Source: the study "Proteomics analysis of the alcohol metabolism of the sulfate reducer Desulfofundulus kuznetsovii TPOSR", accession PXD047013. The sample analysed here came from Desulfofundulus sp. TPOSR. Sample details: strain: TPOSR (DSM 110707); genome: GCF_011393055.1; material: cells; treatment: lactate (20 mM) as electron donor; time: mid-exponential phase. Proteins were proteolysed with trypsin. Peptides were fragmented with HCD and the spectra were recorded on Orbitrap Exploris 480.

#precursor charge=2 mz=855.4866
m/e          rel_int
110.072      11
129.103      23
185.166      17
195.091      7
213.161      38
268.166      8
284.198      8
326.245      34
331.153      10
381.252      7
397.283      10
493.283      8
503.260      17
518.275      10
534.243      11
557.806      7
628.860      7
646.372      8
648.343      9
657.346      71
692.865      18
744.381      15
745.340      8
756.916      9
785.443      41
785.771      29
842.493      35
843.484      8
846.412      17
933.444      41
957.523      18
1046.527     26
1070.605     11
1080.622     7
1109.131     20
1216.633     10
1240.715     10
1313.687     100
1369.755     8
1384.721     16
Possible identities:
1. LVIAPGLLSGTNAPSSGR [probable, 90%]
Molecular formula: C74H128N22O24
Mass error: +6.7 ppm
Measured neutral mass: 1708.959 Da
Residues whose order the peaks leave open: L1-V2, G6-L7, G10-A13, P14-R18
Matched peaks: a2 185.166 | b2 213.161 | internal PGL 268.166 | internal VIA 284.198 | b3 326.245 | internal VIAP 381.252 | b4 397.283 | y5 503.260 | y14-H2O²⁺ 648.343 | y14²⁺ 657.346 | y15²⁺ 692.865 | y9 846.412 | y10 933.444 | y11 1046.527 | y13 1216.633 | y14 1313.687 | y15 1384.721